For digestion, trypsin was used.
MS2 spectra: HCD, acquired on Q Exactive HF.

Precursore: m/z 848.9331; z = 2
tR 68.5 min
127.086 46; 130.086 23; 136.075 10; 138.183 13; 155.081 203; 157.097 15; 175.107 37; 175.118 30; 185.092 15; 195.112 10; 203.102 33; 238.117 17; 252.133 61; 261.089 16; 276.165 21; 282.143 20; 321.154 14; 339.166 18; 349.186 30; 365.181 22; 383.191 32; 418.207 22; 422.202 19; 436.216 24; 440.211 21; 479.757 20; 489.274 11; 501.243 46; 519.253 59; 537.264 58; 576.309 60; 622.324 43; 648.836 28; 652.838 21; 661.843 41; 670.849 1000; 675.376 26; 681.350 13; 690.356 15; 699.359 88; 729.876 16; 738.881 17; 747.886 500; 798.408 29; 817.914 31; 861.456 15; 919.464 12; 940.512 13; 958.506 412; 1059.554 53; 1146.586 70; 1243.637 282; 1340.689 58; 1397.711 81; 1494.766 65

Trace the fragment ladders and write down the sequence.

The precursor's neutral mass is 1695.852 Da, given m/z 848.9331 and charge 2+.

y-ion ladder, read starting at the C-terminus, from H2O plus a proton (19.018):
y1 175.118: +156.100 = R
y2 276.165: +101.047 = T
y4 489.274: +213.109 = a gap that may be G + R, or N + V (this step gives no order)
y5 576.309: +87.035 = S
y6 675.376: +99.067 = V
y7 861.456: +186.080 = W
y8 958.506: +97.050 = P
y9 1059.554: +101.048 = T
y10 1146.586: +87.032 = S
y11 1243.637: +97.051 = P
y12 1340.689: +97.052 = P
y13 1397.711: +57.022 = G
y14 1494.766: +97.055 = P
From the last y ion up to MH+: 202.09 = a gap that may be A + M, or T + T (this step gives no order)

That gives [gap 202.09]PGPPSTPWVS[gap 213.109]TR; these steps do not settle the rest.

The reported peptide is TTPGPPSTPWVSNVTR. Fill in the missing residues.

TT accounts for the 202.09 gap (calc. 202.095).
NV accounts for the 213.109 gap (calc. 213.111).
The whole peptide comes to 1695.858 Da, against 1695.852 measured.

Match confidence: secure
Identified fragments: int(PG-CO) at 127.086, int(PG) at 155.081, a(2) at 175.107, y(1) at 175.118, b(2)-H2O at 185.092, int(PP) at 195.112, b(2) at 203.102, int(PGP) at 252.133, y(2) at 276.165, b(3)-H2O at 282.143, b(4)-H2O at 339.166, int(PGPP) at 349.186, int(PPST) at 383.191, b(5)-H2O at 436.216, y(8)++ at 479.757, y(4) at 489.274, int(PGPPST) at 537.264, y(5) at 576.309, y(11)++ at 622.324, y(12)-H2O++ at 661.843, y(12)++ at 670.849, y(6) at 675.376, y(13)-H2O++ at 690.356, y(13)++ at 699.359, y(14)-H2O++ at 738.881, y(14)++ at 747.886, y(15)++ at 798.408, y(7) at 861.456, y(8) at 958.506, y(9) at 1059.554, y(10) at 1146.586, y(11) at 1243.637, y(12) at 1340.689, y(13) at 1397.711, y(14) at 1494.766